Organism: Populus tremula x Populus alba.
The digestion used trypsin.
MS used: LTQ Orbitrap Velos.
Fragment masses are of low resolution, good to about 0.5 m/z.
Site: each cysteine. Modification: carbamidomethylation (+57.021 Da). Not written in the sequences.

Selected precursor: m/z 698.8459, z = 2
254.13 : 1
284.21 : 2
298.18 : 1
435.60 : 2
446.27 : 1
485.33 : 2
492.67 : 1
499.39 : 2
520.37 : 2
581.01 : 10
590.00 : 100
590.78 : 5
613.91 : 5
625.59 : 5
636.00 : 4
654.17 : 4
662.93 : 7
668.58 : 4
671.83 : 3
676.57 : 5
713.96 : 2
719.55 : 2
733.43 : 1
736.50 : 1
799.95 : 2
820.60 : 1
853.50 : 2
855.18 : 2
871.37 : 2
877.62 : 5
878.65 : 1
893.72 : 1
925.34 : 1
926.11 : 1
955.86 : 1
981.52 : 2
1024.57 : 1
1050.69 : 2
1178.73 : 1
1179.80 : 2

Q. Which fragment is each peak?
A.
- y_9, 877.62
- y_12²⁺ +PGF, 590.00
- y_12-H2O²⁺, 581.01
- y_9+i, 878.65

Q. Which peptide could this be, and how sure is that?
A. AFPGFGTTGDVATR - 0.99

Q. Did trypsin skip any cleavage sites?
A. No site was missed.

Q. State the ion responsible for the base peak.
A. The peak at m/z 590.00 is the ion y_12²⁺, which here means the last 12 residues (PGFGTTGDVATR), charge 2+.

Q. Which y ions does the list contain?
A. y9 and y12.